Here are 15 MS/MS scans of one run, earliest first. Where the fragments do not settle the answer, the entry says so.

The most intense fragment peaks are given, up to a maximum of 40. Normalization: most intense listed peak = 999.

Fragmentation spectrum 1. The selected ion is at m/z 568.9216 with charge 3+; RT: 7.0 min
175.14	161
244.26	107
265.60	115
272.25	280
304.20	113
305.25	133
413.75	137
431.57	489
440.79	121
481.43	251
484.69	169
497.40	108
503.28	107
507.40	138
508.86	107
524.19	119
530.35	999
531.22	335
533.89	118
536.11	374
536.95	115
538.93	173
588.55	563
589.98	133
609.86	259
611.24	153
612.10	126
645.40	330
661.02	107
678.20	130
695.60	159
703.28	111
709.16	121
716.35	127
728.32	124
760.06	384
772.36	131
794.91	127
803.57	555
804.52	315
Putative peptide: VSYHHGNH[Carbamidomethyl]ADPEER
Estimated probability: 35%
Other candidates: VSYHH[Carbamidomethyl]GNHADPEER (35%)
Peak annotations (best match): y4+ = 530.35 | b10++ = 588.55 | y13++ = 803.57 | y12++ = 760.06 | y13+++ = 536.11 | y4+ iso1 = 531.22 | y5+ = 645.40 | y10++ = 609.86 | y1+ = 175.14 | y11++ = 678.20 | y6+ = 716.35 | y2+ = 304.20 | b4++ = 244.26

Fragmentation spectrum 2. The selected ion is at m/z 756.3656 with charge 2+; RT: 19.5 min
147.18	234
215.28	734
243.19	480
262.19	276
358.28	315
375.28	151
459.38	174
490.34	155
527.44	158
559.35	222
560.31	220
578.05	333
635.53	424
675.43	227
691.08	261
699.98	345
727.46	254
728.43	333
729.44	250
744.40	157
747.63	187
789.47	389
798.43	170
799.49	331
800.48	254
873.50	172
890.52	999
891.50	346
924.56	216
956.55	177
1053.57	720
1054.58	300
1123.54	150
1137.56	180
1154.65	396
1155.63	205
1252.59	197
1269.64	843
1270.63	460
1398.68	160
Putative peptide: LEDTYTNK[Carbamidomethyl]DLDK
Estimated probability: 75%
Other candidates: none
Peak annotations: y7+ = 890.52 | y10+ = 1269.64 | a2+ = 215.28 | y8+ = 1053.57 | b2+ = 243.19 | y10+ iso1 = 1270.63 | y10++ = 635.53 | y9+ = 1154.65 | y6+ = 789.47 | y7+ iso1 = 891.50 | y11++ = 699.98 | y9++ = 578.05 | b3+ = 358.28 | y8+ iso1 = 1054.58 | y2+ = 262.19 | y11-H2O++ = 691.08 | y1+ = 147.18 | y5+ = 675.43 | y9+ iso1 = 1155.63 | y10-NH3+ = 1252.59 | p-H2O++ = 747.63 | b9+ = 1137.56 | b4+ = 459.38 | y7-NH3+ = 873.50 | y11+ = 1398.68 | y8++ = 527.44 | y4+ = 490.34 | y3+ = 375.28

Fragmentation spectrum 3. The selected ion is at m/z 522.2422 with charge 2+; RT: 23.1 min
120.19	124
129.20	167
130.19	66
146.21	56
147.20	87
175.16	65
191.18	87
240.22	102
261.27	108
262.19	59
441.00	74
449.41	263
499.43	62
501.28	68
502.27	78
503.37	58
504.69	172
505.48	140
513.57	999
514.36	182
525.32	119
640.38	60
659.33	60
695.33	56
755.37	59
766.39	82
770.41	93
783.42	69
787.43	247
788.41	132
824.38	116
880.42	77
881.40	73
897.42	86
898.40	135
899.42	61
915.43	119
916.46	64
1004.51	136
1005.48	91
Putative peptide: QQFDLENK with a sodium ion in place of a proton (+21.982 Da) (unlocalised)
Estimated probability: 90%
Other candidates: none
Taxon: Homo sapiens
Peak annotations: p-H2O++ = 513.57 | y7-H2O++ = 449.41 | y6+ = 787.43 | y1-H2O+ = 129.20 | y7-NH3+ = 898.40 | y6+ iso1 = 788.41 | immonium F = 120.19 | y7+ = 915.43 | y2+ = 261.27 | b2-NH3+ = 240.22 | y6-NH3+ = 770.41 | y1+ = 147.20 | b7+ = 897.42 | b6-NH3+ = 766.39 | b7-NH3+ = 880.42 | b6+ = 783.42 | y7+ iso1 = 916.46 | y7-NH3+ iso1 = 899.42 | y5+ = 640.38 | a6+ = 755.37

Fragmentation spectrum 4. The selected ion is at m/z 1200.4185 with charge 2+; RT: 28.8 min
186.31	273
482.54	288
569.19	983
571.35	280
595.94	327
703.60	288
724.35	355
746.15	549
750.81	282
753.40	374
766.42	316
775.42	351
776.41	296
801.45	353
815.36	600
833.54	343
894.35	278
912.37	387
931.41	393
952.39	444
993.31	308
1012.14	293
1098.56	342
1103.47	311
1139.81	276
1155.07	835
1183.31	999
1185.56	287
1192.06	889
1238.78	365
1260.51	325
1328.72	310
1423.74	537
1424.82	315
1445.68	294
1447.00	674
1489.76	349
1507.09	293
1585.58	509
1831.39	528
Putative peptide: HC[Carbamidomethyl]EC[Carbamidomethyl]STDEVNSEDMDAYC[Carbamidomethyl]R plus a sodium ion in place of a proton (+21.982 Da), site not determined
Estimated probability: 40%
Other candidates: none
Peak annotations: y4+ or b4-H2O+ = 569.19 | y6+ = 815.36 | b15+ = 1831.39 | b13+ = 1585.58 | b7+ = 912.37 | b6+ = 775.42 | y10+ = 1260.51 | b7-H2O+ = 894.35

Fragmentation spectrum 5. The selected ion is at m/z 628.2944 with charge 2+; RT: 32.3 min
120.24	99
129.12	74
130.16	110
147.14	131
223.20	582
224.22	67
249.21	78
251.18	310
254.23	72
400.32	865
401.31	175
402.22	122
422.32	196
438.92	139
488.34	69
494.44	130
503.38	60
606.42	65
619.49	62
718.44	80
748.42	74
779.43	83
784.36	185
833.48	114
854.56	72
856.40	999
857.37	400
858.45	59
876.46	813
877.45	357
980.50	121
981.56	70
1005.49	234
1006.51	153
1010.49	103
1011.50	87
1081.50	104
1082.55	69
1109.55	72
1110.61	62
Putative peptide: SYEPLEDPGVK plus a sodium ion in place of a proton (+21.982 Da), site not determined
Estimated probability: 90%
Other candidates: none
Taxon: Homo sapiens
Peak annotations: b7+ = 856.40 | y4+ = 400.32 | y8+ = 876.46 | a2+ = 223.20 | b7+ iso1 = 857.37 | y8+ iso1 = 877.45 | b2+ = 251.18 | y9+ = 1005.49 | y4+ iso1 = 401.31 | y9+ iso1 = 1006.51 | y8++ = 438.92 | y1+ = 147.14 | y9-H2O++ = 494.44 | y1-NH3+ = 130.16 | a10+ = 1081.50 | b9+ = 1010.49 | y7+ = 779.43 | y1-H2O+ = 129.12 | b10+ = 1109.55 | b10+ iso1 = 1110.61 | p-H2O++ = 619.49 | y9++ = 503.38

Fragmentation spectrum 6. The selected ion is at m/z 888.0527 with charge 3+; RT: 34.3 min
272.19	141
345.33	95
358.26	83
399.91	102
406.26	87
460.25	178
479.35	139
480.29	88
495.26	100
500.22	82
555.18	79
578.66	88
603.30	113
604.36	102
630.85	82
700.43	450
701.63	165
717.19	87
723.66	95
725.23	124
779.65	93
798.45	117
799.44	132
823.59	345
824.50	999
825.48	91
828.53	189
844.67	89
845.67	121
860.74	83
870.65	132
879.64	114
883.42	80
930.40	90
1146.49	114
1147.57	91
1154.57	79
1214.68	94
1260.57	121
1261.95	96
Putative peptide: DNQHQGSYSEGAQM[Oxidation]N[Deamidated]GIQPEEIGR
Estimated probability: 90%
Other candidates: none
Calculated monoisotopic mass: 2661.1361 Da
Taxon: Homo sapiens
Peak annotations: y6+ = 700.43 | y15++ = 823.59 | y7+ = 828.53 | y11+ = 1260.57 | b10+ = 1146.49 | y5+ = 603.30 | b4+ = 495.26 | y3+ = 345.33 | b10+ iso1 = 1147.57 | b8+ = 930.40 | b3+ = 358.26 | y11++ = 630.85

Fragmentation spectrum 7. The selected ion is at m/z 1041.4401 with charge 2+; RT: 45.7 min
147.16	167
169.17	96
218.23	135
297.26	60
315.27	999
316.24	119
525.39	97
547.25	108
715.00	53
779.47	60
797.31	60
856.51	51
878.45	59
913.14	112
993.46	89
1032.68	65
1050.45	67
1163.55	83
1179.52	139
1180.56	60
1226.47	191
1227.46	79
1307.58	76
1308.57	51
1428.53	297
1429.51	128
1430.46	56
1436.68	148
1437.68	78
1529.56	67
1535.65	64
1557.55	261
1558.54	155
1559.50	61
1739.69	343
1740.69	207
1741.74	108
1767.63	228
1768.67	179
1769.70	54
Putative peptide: unassigned

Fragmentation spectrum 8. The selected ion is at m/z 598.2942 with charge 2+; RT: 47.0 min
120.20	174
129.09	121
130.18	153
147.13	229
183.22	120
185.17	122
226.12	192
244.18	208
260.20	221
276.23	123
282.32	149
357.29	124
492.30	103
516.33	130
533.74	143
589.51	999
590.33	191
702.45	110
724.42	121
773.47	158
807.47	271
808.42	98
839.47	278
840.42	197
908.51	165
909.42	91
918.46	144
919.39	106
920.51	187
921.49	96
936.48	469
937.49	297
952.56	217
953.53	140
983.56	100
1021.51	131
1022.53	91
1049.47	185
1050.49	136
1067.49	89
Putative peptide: ENIDALEELK and a sodium ion in place of a proton (+21.982 Da), position not fixed by the fragments
Estimated probability: 90%
Other candidates: none
Taxon: Homo sapiens
Peak annotations: p-H2O++ = 589.51 | b8+ = 936.48 | b8+ iso1 = 937.49 | y7+ = 839.47 | b7+ = 807.47 | y1+ = 147.13 | y2+ = 260.20 | y8+ = 952.56 | b2+ = 244.18 | b2-H2O+ = 226.12 | b9+ = 1049.47 | y1-NH3+ = 130.18 | b8-H2O+ = 918.46 | y9++ = 533.74 | y8+ iso1 = 953.53 | b9+ iso1 = 1050.49 | a9+ = 1021.51 | b3+ = 357.29 | y1-H2O+ = 129.09 | y6+ = 702.45 | b7+ iso1 = 808.42

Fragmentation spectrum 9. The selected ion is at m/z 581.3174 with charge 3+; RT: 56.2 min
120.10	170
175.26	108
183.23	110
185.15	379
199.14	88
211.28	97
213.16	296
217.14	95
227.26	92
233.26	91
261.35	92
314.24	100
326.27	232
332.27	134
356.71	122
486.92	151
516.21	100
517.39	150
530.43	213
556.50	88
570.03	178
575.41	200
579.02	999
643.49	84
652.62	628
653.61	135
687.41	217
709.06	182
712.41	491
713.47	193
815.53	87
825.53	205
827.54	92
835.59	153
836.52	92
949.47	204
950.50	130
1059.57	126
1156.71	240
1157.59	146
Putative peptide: DPILFPSFIHSQK[Carbamidomethyl]R
Estimated probability: 70%
Other candidates: none
Peak annotations: y9++ = 579.02 | y10++ = 652.62 | y5+ = 712.41 | a2+ = 185.15 | b2+ = 213.16 | y9+ = 1156.71 | b3+ = 326.27 | y8++ = 530.43 | y6+ = 825.53 | y4+ = 575.41 | y5+ iso1 = 713.47 | y11++ = 709.06 | y9-H2O++ = 570.03 | immonium F = 120.10 | y7++ = 486.92 | y9+ iso1 = 1157.59 | y8+ = 1059.57 | y5++ = 356.71 | y1+ = 175.26 | b9++ = 516.21 | y10-H2O++ = 643.49

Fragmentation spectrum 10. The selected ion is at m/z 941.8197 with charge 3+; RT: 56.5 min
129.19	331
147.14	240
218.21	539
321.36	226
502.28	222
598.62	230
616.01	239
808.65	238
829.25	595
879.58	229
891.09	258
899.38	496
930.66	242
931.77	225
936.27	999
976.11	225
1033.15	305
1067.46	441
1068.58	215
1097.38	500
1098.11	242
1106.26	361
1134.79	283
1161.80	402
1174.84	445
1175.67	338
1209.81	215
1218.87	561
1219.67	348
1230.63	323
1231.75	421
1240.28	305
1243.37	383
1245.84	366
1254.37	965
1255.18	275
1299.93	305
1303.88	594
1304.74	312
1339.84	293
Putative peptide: KPIHHFLGISTFSQYTVVDENAVAK, carrying a sodium ion in place of a proton (+21.982 Da) at an undetermined site
Estimated probability: 90%
Other candidates: none
Taxon: Homo sapiens
Peak annotations: p-H2O+++ = 936.27 | b22++ = 1254.37 | y22+++ = 829.25 | b23++ = 1303.88 | b21++ = 1218.87 | y2+ = 218.21 | b19++ = 1097.38 | y24+++ = 899.38 | y21++ = 1174.84 | y10+ = 1067.46 | b11+ = 1231.75 | b20++ = 1161.80 | y22++ = 1243.37 | y20++ = 1106.26 | y1-H2O+ = 129.19 | y11+ = 1230.63 | y23++ = 1299.93 | y16++ = 891.09 | b8+ = 930.66 | y1+ = 147.14 | y11++ = 616.01 | b3-H2O+ = 321.36 | y18++ = 976.11 | y5+ = 502.28 | b21-H2O++ = 1209.81 | y10+ iso1 = 1068.58

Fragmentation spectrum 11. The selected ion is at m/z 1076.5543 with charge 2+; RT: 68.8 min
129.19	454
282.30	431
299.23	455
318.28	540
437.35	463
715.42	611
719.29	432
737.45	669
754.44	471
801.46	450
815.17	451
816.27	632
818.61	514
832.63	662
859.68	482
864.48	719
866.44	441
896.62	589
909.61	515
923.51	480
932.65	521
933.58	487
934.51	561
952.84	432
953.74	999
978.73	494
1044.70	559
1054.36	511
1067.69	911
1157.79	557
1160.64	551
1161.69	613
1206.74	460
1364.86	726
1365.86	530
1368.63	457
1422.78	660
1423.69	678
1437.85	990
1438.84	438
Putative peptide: none found

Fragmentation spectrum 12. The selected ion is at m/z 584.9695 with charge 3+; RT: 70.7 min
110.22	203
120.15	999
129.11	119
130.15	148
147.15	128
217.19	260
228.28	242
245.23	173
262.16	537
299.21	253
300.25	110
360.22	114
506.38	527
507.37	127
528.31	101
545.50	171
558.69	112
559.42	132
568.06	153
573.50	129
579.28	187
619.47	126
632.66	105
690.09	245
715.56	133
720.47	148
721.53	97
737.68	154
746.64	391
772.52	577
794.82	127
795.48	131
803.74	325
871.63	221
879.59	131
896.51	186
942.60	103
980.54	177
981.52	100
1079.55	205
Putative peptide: none found

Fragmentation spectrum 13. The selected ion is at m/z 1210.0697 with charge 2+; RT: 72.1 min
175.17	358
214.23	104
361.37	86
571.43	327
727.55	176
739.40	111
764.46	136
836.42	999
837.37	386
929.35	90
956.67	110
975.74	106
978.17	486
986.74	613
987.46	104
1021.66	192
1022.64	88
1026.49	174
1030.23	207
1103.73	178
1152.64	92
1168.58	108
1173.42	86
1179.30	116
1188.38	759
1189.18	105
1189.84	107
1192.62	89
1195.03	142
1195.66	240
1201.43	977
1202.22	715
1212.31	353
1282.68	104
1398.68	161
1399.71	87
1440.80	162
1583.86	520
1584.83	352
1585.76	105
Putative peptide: VNFSPPGDTNSLFPGTWYLER plus a sodium ion in place of a proton (+21.982 Da), site not determined
Estimated probability: 40%
Other candidates: none
Peak annotations: b8+ = 836.42 | p-H2O++ = 1201.43 | y17++ = 986.74 | y13+ = 1583.86 | b8+ iso1 = 837.37 | y1+ = 175.17 | y13+ iso1 = 1584.83 | y18++ = 1030.23 | y8+ = 1021.66 | y19++ = 1103.73 | b13+ = 1398.68 | y9+ = 1168.58 | b2+ = 214.23 | y8+ iso1 = 1022.64 | b13+ iso1 = 1399.71 | b3+ = 361.37

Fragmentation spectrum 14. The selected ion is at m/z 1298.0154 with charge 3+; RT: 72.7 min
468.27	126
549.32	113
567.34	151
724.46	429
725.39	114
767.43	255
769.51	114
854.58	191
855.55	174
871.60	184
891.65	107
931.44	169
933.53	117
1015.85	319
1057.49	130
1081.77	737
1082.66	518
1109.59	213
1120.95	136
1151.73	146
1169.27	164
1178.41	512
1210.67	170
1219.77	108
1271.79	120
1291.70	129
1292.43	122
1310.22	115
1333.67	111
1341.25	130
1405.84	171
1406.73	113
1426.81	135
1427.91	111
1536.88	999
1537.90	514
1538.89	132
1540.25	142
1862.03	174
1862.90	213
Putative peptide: KDHSVSLSPSLFKPEEFTPLDPTQEPIFPPELLR at M+1
Estimated probability: 90%
Other candidates: none
Calculated monoisotopic mass: 3890.0142 Da
Taxon: Homo sapiens
Peak annotations: y13+ = 1536.88 | y9+ = 1081.77 | y9+ iso1 = 1082.66 | y13+ iso1 = 1537.90 | b21++ = 1178.41 | y6+ = 724.46 | b18++ = 1015.85 | b7+ = 767.43 | y16+ iso1 = 1862.90 | b8+ or y7-NH3+ = 854.58 | y7+ = 871.60 | y16+ = 1862.03 | b25++ = 1405.84 | y10+ = 1210.67 | b21-H2O++ = 1169.27 | b5+ = 567.34 | b11+ = 1151.73 | b20++ = 1120.95 | b13+ = 1426.81 | b24++ = 1341.25 | p-H2O+++ = 1291.70 | b4+ = 468.27 | b9-H2O+ = 933.53 | y6+ iso1 = 725.39 | b5-H2O+ = 549.32 | b13+ iso1 = 1427.91 | b16++ = 891.65

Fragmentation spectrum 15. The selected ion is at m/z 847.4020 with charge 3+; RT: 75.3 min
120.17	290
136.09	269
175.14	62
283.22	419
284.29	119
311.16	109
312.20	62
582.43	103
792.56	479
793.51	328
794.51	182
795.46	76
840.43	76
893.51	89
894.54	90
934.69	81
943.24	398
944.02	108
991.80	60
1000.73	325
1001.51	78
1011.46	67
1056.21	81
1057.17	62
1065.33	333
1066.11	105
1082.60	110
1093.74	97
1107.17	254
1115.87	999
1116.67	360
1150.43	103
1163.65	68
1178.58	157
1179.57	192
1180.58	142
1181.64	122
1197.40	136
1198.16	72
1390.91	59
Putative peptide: FYTEDGNWDLVGNNTPIFFIR + a sodium ion in place of a proton (+21.982 Da) (site open)
Estimated probability: 90%
Other candidates: none
Peak annotations: y19++ = 1115.87 | y6+ = 792.56 | a2+ = 283.22 | y16++ = 943.24 | y18++ = 1065.33 | y17++ = 1000.73 | immonium F = 120.17 | immonium Y = 136.09 | y10+ = 1178.58 | y20++ = 1197.40 | b2+ = 311.16 | b9+ = 1150.43 | y4+ = 582.43 | y7+ = 893.51 | y18-H2O++ = 1056.21 | y1+ = 175.14 | y12+ = 1390.91

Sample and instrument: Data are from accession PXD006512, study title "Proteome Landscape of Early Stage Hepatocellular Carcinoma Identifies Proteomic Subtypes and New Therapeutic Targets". Material from Homo sapiens was analysed. Protease: trypsin. Spectra were recorded on Orbitrap Fusion using HCD fragmentation. Fragments were measured at unit resolution, so match them within 0.5 m/z.